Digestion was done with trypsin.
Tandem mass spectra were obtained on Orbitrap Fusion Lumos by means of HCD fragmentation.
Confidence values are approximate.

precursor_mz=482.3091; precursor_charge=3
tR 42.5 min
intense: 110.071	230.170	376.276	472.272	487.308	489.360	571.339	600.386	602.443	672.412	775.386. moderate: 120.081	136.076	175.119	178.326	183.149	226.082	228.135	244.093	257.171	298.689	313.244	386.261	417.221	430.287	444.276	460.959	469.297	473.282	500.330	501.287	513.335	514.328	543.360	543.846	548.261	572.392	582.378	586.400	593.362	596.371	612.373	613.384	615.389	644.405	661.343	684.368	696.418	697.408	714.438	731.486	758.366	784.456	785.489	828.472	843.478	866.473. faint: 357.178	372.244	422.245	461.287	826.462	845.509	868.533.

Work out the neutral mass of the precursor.
1443.905 Da, from (m/z − 1.00728) × 3.

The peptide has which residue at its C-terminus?
Lysine, K.

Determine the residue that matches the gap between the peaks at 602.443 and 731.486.
Gap 129.043: glutamate (E), residue mass 129.043.

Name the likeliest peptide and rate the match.
EK(tmt)INELLK(tmt) (99%)

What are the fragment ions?
376.276 y1, 489.360 y2, 230.170 intact tag, 487.308 b2, 602.443 y3, 600.386 b3, 469.297 b2-H2O, 843.478 b5, 714.438 b4, 582.378 b3-H2O, 731.486 y4, 696.418 b4-H2O, 697.408 b4-NH3, 572.392 a3, 422.245 b5++, 357.178 internal INE

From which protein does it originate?
Structural maintenance of chromosomes protein 3 (SMC3, Q9UQE7), residues 187 to 194.

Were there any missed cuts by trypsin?
The missed-cleavage count is 1, with no cut after K2.